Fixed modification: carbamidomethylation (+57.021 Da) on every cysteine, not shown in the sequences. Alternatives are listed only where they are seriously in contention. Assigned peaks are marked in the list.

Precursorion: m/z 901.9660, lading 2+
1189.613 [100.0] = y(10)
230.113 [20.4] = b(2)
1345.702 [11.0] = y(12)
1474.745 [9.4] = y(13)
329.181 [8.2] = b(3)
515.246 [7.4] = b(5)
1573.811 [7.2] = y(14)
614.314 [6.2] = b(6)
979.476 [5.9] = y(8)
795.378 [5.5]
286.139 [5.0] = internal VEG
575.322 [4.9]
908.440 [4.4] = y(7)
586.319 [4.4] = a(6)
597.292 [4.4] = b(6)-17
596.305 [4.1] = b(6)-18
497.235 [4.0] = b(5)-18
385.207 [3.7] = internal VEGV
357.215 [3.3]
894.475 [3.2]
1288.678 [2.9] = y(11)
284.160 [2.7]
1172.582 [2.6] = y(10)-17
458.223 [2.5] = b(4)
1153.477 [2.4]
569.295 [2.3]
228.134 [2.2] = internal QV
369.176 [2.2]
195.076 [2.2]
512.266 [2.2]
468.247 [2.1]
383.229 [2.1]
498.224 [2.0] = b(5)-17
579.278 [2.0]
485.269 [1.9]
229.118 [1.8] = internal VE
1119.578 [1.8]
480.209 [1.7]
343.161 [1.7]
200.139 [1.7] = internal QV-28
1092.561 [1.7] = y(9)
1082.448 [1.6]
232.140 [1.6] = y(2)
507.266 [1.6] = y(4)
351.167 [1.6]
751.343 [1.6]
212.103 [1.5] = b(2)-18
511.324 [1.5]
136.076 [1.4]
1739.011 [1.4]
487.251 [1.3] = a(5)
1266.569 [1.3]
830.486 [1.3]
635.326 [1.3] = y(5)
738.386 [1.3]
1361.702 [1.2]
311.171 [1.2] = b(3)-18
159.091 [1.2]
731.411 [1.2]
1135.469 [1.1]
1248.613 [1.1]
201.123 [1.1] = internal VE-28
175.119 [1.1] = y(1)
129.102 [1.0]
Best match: TQVEGVPLALCQFQGR
Posterior probability: 99%
PTMs: only the fixed ones | Error: +1.6 ppm | Share of listed intensity explained: 79% | Bonds covered: 12 of 15 | Precursor neutral mass: 1801.917 Da | Stretches of unproven order: T1-Q2, L10-C11, F13-Q14

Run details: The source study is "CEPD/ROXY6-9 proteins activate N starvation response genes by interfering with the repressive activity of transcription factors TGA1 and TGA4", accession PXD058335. organism=Arabidopsis thaliana. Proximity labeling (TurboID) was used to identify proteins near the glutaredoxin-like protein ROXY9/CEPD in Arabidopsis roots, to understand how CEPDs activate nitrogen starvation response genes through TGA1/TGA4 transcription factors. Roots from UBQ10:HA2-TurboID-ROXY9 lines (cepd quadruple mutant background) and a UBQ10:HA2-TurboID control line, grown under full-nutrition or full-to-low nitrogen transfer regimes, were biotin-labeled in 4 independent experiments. Experimental condition: strain: Col-0; material: root; treatment: biotin 150 µM, 1 h; extract: streptavidin pull-down of biotinylated proteins. Digest: trypsin. Data were collected on Q Exactive HF. Peaks come from MaxQuant's processed lists, in which most multiply charged fragments are given as 1+.